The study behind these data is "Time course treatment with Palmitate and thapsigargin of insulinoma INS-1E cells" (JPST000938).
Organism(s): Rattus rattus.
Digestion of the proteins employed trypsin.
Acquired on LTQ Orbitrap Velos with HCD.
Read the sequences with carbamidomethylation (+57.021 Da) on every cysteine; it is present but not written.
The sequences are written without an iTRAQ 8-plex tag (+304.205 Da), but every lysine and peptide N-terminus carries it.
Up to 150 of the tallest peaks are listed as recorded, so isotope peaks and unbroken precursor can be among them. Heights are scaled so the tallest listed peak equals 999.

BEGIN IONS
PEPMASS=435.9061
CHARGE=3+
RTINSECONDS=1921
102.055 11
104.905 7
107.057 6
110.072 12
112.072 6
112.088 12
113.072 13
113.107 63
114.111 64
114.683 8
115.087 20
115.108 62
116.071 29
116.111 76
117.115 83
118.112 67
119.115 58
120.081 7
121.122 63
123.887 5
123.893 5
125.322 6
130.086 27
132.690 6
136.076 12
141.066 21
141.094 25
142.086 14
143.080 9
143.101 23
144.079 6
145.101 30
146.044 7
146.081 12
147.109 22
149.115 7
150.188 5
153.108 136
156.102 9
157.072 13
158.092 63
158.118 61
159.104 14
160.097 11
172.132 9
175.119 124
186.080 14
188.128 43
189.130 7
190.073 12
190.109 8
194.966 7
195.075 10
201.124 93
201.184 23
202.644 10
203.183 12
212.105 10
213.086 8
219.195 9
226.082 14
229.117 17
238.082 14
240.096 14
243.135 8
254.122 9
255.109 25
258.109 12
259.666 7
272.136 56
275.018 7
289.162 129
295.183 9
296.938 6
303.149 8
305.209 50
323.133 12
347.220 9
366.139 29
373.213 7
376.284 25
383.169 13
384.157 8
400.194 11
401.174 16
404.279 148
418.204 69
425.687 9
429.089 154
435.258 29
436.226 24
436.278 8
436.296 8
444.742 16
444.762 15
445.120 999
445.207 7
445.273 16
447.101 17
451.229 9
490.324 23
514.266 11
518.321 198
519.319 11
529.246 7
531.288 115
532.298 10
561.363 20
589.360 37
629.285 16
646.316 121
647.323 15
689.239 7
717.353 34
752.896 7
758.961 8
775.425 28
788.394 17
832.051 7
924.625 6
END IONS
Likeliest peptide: VNAADIENR
P(correct): 99%
Runners-up: none close
Mods: only the fixed ones | Explained intensity: 44% | Bonds covered: 8 of 8 | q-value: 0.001 | Observed mass: 1304.696 Da
Annotated peaks: 102.055 -> Imm-E, 112.088 -> Imm-R-NH3, 113.107 -> tag reporter, 114.111 -> tag reporter, 115.108 -> tag reporter, 116.111 -> tag reporter, 117.115 -> tag reporter, 118.112 -> tag reporter, 119.115 -> tag reporter, 121.122 -> tag reporter, 158.092 -> y1-NH3, 175.119 -> y1, 258.109 -> internal AAD, 272.136 -> y2-NH3, 289.162 -> y2, 305.209 -> intact tag, 376.284 -> a1, 400.194 -> y3-H2O, 401.174 -> y3-NH3, 404.279 -> b1, 418.204 -> y3, 490.324 -> a2, 514.266 -> y4-NH3, 518.321 -> b2, 519.319 -> b2 13C, 531.288 -> y4, 532.298 -> y4 13C, 561.363 -> a3, 589.360 -> b3, 629.285 -> y5-NH3, 646.316 -> y5, 647.323 -> y5 13C, 717.353 -> y6, 775.425 -> b5, 788.394 -> y7